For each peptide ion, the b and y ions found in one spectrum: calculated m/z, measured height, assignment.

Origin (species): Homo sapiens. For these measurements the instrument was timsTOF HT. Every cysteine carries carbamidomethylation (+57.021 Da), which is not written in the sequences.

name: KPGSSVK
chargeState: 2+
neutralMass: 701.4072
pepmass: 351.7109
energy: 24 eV
mzs: [246.181, 283.176, 333.213, 370.208, 420.245, 457.241, 477.267, 556.309, 574.320]
intensities: [44, 12, 35, 25, 138, 59, 187, 126, 1000]
annotation: ["y2+", "b3+", "y3+", "b4+", "y4+", "b5+", "y5+", "b6+", "y6+"]

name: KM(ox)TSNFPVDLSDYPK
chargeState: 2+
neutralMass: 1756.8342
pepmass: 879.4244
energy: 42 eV
mzs: [244.166, 377.185, 407.229, 464.217, 522.256, 578.260, 609.288, 722.372, 725.329, 837.399, 921.450, 1033.520, 1180.589, 1294.631, 1381.663, 1482.711, 1514.683]
intensities: [1000, 412, 505, 505, 505, 454, 536, 278, 608, 361, 392, 402, 639, 443, 557, 587, 268]
annotation: ["y2+", "b3+", "y3+", "b4+", "y4+", "b5+", "y5+", "y6+", "b6+", "y7+", "b8+", "y9+", "y10+", "y11+", "y12+", "y13+", "b13+"]

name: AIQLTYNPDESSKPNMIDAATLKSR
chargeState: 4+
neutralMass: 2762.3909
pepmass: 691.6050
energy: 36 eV
mzs: [302.692, 313.187, 390.246, 426.271, 487.785, 604.378, 658.853, 675.415, 722.901, 746.452, 766.417, 809.933, 861.479, 874.454, 931.967, 974.563, 980.494, 1037.515, 1105.603, 1119.047, 1169.571, 1316.699]
intensities: [630, 401, 578, 312, 380, 156, 318, 271, 250, 250, 240, 422, 469, 198, 146, 214, 1000, 828, 151, 646, 135, 276]
annotation: ["y5++", "b3+", "y3+", "b4+", "y9++", "y5+", "y12++", "y6+", "y13++", "y7+", "y14++", "y15++", "y8+", "y16++", "y17++", "y9+", "y18++", "y19++", "y10+", "y20++", "y21++", "y12+"]

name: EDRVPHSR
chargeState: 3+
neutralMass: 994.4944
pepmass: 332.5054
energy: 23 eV
mzs: [262.151, 376.220, 399.210, 401.178, 433.733, 496.263, 500.246, 597.299]
intensities: [908, 527, 573, 687, 1000, 687, 458, 336]
annotation: ["y2+", "y6++", "y3+", "b3+", "y7++", "y4+", "b4+", "b5+"]

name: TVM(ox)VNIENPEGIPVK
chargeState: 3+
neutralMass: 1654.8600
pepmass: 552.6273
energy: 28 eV
mzs: [343.234, 370.221, 447.227, 456.318, 513.340, 561.270, 642.382, 674.354, 739.435, 803.397, 853.478, 917.440]
intensities: [1000, 392, 541, 581, 662, 338, 257, 419, 514, 196, 257, 304]
annotation: ["y3+", "y7++", "b4+", "y4+", "y5+", "b5+", "y6+", "b6+", "y7+", "b7+", "y8+", "b8+"]

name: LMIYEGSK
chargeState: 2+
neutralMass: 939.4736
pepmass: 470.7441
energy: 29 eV
mzs: [291.166, 420.209, 583.272, 696.356, 827.397]
intensities: [365, 446, 203, 1000, 378]
annotation: ["y3+", "y4+", "y5+", "y6+", "y7+"]

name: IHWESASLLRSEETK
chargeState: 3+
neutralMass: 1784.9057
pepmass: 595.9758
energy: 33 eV
mzs: [248.160, 251.150, 375.193, 377.203, 437.230, 506.246, 531.793, 566.272, 567.312, 593.278, 610.828, 653.304, 675.349, 724.341, 749.379, 768.389, 769.884, 811.373, 820.407, 836.918, 862.463, 975.547, 1062.579, 1133.616, 1220.648, 1349.691]
intensities: [467, 420, 278, 157, 1000, 235, 494, 235, 631, 420, 698, 220, 710, 325, 455, 427, 267, 145, 196, 518, 333, 227, 361, 243, 188, 224]
annotation: ["y2+", "b2+", "y6++", "y3+", "b3+", "y4+", "y9++", "b4+", "y10++", "y5+", "y11++", "b5+", "y12++", "b6+", "y6+", "y13++", "b13++", "b7+", "b14++", "y14++", "y7+", "y8+", "y9+", "y10+", "y11+", "y12+"]